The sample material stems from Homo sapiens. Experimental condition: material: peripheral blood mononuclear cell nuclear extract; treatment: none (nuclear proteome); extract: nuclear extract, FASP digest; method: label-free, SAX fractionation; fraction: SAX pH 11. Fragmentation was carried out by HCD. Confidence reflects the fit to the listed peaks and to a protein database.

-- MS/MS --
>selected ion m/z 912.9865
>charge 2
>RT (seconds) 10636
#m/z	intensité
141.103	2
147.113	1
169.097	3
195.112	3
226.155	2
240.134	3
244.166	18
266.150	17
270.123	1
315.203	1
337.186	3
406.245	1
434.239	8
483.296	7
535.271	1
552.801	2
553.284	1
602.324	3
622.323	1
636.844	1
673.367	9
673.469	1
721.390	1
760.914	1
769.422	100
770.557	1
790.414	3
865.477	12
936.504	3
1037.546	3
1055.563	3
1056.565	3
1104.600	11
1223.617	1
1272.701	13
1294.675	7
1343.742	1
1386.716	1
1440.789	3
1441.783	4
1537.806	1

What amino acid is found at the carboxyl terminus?
The residue is lysine (K).

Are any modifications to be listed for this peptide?
No reportable modification.

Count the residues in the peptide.
It has 19 residues.

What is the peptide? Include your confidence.
WTPPAPAPAAPPSTPAAPK (prob. 99%)

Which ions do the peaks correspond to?
147.113: y1
244.166: y2
315.203: y3
483.296: y5
865.477: y9
936.504: y10
1104.600: y12
552.801: y12^2
1272.701: y14
636.844: y14^2
1343.742: y15
1440.789: y16
769.422: y17^2
553.284: b5
226.155: y2-H2O
760.914: y17-NH3^2
270.123: b2-H2O
535.271: b5-H2O
1223.617: b13-H2O
141.103: internal PA-CO
169.097: internal PA
195.112: internal PP
240.134: internal APA
266.150: internal PPA
337.186: internal PAPA
434.239: internal PPAPA
1441.783: y16 isotope

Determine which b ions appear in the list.
b5.

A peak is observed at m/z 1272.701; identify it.
The peak at m/z 1272.701 comes from y14, that is, the last 14 residues (PAPAAPPSTPAAPK), charge 1+.